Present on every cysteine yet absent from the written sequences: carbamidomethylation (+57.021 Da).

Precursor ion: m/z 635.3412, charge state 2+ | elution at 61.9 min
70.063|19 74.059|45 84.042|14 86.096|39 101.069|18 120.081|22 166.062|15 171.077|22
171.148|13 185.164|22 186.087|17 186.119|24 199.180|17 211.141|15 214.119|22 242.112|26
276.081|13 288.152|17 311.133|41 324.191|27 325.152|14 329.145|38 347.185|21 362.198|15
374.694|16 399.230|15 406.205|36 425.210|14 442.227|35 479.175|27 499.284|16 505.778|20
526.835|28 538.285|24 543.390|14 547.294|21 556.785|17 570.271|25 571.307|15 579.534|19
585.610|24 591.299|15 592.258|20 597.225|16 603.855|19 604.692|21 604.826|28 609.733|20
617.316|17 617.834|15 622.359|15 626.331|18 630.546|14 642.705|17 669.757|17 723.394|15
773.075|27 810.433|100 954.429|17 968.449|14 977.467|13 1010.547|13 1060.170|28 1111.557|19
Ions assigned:
y8 810.433
imm. T 74.059
imm. L/I 86.096
b4-18 329.145
b5-18 442.227
b3-18 242.112
imm. F 120.081
y11-18^2+ 547.294
y10^2+ 505.778
parent-18^2+ 626.331
int. SLS 288.152
y7 723.394
y4 362.198
y6 622.359
y10 1010.547
Putative IDs:
* GTTSLSTFISAGK: 0.90
PTMs: none | Mass error: +5.2 ppm | Backbone bonds with an ion: 5 of 12 | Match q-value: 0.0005 | Protein: DUF7847 domain-containing protein (HFX_5073, I3R9J8)

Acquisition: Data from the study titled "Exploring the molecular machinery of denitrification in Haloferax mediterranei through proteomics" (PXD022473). The sample was taken from Haloferax mediterranei ATCC 33500. Sample conditions: strain: R-4 (ATCC 33500); material: membrane fraction (detergent micelles); genotype: wild type; treatment: anaerobic with 50 mM nitrate (denitrifying); time: 6 days anaerobic incubation; medium: 20% salt water with 0.5% yeast extract; extract: Triton X-100 solubilised membrane proteins; method: reversed-phase peptide LC, positive ESI QTOF, Auto MS/MS. Proteolytic enzyme: trypsin. The fragmentation method was CID.